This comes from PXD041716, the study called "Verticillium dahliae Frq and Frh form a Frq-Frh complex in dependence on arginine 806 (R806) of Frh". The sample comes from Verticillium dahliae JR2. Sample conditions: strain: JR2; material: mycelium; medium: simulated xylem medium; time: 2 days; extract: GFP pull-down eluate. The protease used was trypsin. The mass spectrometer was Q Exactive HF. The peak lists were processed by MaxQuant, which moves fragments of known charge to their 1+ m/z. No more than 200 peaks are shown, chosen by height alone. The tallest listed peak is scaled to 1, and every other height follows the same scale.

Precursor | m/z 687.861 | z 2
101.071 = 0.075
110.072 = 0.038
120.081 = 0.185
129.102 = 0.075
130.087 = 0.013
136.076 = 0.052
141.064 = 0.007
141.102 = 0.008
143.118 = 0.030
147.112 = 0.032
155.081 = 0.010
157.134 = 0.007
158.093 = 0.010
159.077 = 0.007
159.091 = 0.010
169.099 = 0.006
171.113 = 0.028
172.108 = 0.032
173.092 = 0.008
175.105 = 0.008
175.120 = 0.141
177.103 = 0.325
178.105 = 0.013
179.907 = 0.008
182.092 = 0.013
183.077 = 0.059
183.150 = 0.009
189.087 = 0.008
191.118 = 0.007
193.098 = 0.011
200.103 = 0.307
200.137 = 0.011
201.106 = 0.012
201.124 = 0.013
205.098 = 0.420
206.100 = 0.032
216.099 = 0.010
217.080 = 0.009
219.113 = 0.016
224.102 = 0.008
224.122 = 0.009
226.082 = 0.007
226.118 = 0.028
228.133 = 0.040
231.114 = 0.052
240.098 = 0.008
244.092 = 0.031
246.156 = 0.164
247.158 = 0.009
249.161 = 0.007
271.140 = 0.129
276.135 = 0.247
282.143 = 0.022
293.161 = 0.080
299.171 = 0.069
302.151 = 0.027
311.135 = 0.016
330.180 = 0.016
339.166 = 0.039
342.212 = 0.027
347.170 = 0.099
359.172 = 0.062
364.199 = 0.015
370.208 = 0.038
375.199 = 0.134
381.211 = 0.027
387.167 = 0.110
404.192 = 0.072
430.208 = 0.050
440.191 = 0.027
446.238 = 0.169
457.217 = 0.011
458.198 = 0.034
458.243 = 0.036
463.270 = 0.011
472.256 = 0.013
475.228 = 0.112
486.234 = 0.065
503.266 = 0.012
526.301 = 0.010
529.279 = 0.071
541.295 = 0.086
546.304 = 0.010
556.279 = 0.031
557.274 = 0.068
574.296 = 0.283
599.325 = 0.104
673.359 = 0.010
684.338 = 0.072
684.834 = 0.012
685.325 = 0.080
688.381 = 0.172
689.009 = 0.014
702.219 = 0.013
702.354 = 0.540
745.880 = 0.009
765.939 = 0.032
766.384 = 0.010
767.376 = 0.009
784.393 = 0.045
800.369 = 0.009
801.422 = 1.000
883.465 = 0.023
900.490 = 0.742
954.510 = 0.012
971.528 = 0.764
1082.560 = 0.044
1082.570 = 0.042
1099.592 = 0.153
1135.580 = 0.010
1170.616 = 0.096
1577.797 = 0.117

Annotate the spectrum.
801.42 = b8, 971.53 = y9, 900.49 = y8, 702.35 = y6, 205.10 = b2, 177.10 = a2, 200.10 = int(AQ), 574.30 = b6, 276.14 = b3, 120.08 = immonium F, 446.24 = y4, 246.16 = y2, 1099.59 = y10, 175.12 = y1, 375.20 = y3, 271.14 = int(AQA), 475.23 = b5, 387.17 = b4-NH3, 347.17 = int(FAQ), 1170.62 = y11, 541.30 = y10-H2O 2+, 685.33 = y6-NH3, 101.07 = immonium Q, 684.34 = y6-H2O, 404.19 = b4, 299.17 = int(QAV), 557.27 = b6-NH3, 784.39 = b8-NH3, 1082.56 = y10-NH3, 228.13 = int(VQ), 370.21 = int(AQAV), 458.20 = b5-NH3, 172.11 = int(AQ-CO), 206.10 = b2 isotope, 143.12 = int(AV-CO), 171.11 = int(AV), 883.47 = y8-NH3, 219.11 = int(FA), 178.11 = a2 isotope, 954.51 = y9-NH3, 201.11 = int(AQ) isotope, 457.22 = b5-H2O, 673.36 = b7, 546.30 = a6, 158.09 = y1-NH3, 247.16 = y2 isotope, 191.12 = int(FA-CO)

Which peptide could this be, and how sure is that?
GFAQAVVQQAEAR, probability 99%